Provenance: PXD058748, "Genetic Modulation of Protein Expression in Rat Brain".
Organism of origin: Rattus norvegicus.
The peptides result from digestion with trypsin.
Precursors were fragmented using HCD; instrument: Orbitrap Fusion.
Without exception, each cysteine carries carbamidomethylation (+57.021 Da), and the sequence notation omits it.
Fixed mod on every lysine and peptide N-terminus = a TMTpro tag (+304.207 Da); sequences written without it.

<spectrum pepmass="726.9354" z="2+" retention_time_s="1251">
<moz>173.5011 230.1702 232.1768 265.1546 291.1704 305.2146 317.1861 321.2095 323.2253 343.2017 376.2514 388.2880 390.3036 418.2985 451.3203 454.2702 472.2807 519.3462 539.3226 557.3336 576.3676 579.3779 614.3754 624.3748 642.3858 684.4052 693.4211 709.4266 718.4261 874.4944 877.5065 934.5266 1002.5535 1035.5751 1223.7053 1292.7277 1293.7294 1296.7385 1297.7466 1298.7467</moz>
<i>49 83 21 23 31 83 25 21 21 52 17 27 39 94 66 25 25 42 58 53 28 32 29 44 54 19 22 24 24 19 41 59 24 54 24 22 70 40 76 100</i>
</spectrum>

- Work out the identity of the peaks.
  451.3203  y1+ +K
579.3779  y2+ +Q
693.4211  y3+ +N
877.5065  y5+ +PS
934.5266  y6+ +G
1035.5751  y7+ +T
418.2985  b1+ +L
519.3462  b2+ +T
576.3676  b3+ +G
874.4944  b6+ +PSN
1002.5535  b7+ +Q
390.3036  a1+
718.4261  precursor-NH3++
305.2146  tag ion

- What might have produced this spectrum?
  LTGPSNQK
Confidence: firm, 99%

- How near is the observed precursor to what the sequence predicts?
  The calculated m/z comes out at 726.9369, for an error of -2.1 ppm.

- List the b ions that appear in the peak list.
  b1, b2, b3, b6 and b7.

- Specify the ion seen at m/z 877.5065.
  Assignment for m/z 877.5065: y5+, i.e. the last 5 residues (PSNQK), charge 1+.